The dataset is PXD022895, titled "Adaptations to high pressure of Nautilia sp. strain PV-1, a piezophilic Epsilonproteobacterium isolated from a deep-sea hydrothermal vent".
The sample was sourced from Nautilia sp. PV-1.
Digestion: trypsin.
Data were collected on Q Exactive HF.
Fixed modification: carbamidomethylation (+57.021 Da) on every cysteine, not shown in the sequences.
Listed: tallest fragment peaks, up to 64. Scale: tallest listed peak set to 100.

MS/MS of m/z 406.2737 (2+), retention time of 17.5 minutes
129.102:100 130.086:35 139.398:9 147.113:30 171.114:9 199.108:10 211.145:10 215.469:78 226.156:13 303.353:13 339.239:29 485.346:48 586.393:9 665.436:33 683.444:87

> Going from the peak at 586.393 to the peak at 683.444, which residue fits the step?
A difference of 97.051 is observed; it matches proline (P), residue mass 97.053.

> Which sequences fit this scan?
#1 KPTPLKK (firm)

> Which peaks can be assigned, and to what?
y1+ (147.113) | y4+ (485.346) | y5+ (586.393) | y6+ (683.444) | b2+ (226.156) | b6+ (665.436) | y1-H2O+ (129.102) | y1-NH3+ (130.086) | internal PT-CO (171.114) | internal PT (199.108) | internal PL (211.145) | internal PLK (339.239)

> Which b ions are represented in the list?
b2 and b6.

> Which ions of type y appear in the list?
y1, y4, y5 and y6.

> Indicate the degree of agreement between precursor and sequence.
The calculated m/z is 406.2736, so the error is +0.2 ppm.

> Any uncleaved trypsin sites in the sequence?
1; cleavage was missed after K6.